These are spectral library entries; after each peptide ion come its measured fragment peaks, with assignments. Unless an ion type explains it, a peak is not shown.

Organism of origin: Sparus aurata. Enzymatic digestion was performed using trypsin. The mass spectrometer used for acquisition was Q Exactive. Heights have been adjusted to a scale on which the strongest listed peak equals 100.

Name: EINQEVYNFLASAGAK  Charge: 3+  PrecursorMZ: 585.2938
129.065	8	internal AG
129.102	39	y1-H2O
130.086	18	y1-NH3
136.075	100	immonium Y
147.112	31	y1
201.122	12	y2-NH3
215.138	22	a2
218.149	10	y2
228.133	8	internal IN
243.107	16	internal NQ
243.133	8	b2
258.107	8	internal QE
275.169	12	y3
278.112	15	internal YN
339.165	8	b3-H2O
346.206	10	y4
372.149	8	internal NQE
433.238	29	y5
467.224	7	b4-H2O
504.275	70	y6
596.263	14	b5-H2O
614.273	14	b5
617.358	36	y7
713.339	8	b6
764.426	15	y8
878.470	10	y9
Estimated confidence: very likely

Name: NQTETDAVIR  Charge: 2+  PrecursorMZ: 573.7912
84.045	20	immonium E-H2O
86.097	100	immonium L/I
87.055	28	a1
88.039	16	immonium D
101.071	18	immonium Q
102.055	12	immonium E
175.118	36	y1
226.081	32	b2-NH3
243.108	32	b2
288.202	11	y2
387.270	8	y3
458.306	28	y4
507.763	7	y9-H2O(2+)
674.380	31	y6
785.410	7	y7-H2O
803.422	26	y7
904.469	66	y8
Estimated confidence: near certain

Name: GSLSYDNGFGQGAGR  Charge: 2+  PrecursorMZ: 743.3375
120.080	17	immonium F
136.075	48	immonium Y
145.060	12	b2
173.128	15	internal SL-CO
175.118	28	y1
201.122	22	internal SL
232.139	26	y2
240.133	50	b3-H2O
258.143	34	b3
327.164	22	b4-H2O
345.175	21	b4
360.197	38	y4
488.255	13	y5
545.276	82	y6
692.343	26	y7
749.365	71	y8
863.406	75	y9
978.433	100	y10
1141.495	62	y11
1228.527	58	y12
Estimated confidence: near certain